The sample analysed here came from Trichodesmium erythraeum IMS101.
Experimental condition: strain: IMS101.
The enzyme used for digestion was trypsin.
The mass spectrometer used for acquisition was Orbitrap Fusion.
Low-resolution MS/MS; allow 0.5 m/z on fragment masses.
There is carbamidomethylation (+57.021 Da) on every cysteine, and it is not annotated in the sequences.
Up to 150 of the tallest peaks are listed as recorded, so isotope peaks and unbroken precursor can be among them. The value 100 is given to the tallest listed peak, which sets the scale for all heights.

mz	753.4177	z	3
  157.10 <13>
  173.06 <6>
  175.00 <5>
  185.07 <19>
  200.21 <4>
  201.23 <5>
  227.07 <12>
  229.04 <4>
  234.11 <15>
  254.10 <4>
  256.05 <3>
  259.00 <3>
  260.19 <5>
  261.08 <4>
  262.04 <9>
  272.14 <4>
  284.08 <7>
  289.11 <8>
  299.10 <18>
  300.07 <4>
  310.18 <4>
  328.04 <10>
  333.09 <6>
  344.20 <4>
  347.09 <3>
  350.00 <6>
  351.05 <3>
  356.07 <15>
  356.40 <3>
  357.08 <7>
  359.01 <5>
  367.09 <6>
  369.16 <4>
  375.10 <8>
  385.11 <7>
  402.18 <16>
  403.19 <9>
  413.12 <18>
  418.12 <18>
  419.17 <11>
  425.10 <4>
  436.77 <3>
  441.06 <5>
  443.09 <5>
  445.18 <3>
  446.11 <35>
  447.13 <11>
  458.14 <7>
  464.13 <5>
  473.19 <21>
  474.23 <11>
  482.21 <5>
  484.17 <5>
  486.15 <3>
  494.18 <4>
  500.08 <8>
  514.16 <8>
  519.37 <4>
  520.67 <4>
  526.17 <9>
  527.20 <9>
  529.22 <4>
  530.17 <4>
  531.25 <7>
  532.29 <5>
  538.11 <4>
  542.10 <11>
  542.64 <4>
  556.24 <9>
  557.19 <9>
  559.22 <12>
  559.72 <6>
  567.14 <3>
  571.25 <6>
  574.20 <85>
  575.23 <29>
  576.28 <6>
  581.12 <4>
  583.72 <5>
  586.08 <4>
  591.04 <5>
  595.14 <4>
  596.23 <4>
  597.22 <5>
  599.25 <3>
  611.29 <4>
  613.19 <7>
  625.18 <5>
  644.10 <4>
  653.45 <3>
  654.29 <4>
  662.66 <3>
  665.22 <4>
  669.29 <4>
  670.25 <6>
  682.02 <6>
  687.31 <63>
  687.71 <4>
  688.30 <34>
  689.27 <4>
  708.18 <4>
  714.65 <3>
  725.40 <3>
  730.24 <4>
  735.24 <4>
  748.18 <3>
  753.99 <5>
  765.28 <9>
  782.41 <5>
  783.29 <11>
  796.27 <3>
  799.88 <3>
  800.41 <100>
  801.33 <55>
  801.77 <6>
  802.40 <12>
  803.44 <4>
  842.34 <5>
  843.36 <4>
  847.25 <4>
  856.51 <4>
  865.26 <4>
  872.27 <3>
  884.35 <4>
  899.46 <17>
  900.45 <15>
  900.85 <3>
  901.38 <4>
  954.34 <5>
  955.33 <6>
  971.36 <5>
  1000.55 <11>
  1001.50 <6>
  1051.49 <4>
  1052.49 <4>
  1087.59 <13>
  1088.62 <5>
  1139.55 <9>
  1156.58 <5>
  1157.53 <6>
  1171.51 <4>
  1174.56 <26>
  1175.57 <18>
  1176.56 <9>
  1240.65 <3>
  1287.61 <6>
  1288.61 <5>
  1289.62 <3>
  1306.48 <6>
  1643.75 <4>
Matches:
* ALNFIGPEEISSTVILTALNR (prob. 0.99)
Chemical formula: C101H168N26O32; Theoretical neutral mass: 2257.2318 Da; Mass error: -0.2 ppm; Intensity explained: 51%; Cleavages seen: 17 of 20; Organism: Trichodesmium erythraeum; Neutral mass: 2257.231 Da
Peak assignments:
- y1, 175.00
- y2, 289.11
- y3, 402.18
- y4, 473.19
- y5, 574.20
- y6, 687.31
- y7, 800.41
- y8, 899.46
- y9, 1000.55
- y10, 1087.59
- y11, 1174.56
- y12, 1287.61
- b2, 185.07
- b3, 299.10
- b4, 446.11
- b5, 559.22
- b8, 842.34
- b9, 971.36
- b11, 1171.51
- y3-NH3, 385.11
- y5-H2O, 556.24
- y5-NH3, 557.19
- y6-H2O, 669.29
- y6-NH3, 670.25
- y7-H2O, 782.41
- y7-NH3, 783.29
- b6-NH3, 599.25
- b9-NH3, 954.34
- a4, 418.12
- a2 or y1-H2O, 157.10
- b4 isotope, 447.13
- y5 isotope, 575.23
- y7 isotope, 801.33
- y9 isotope, 1001.50
- y10 isotope, 1088.62
- y11 isotope, 1175.57
- y12 isotope, 1288.61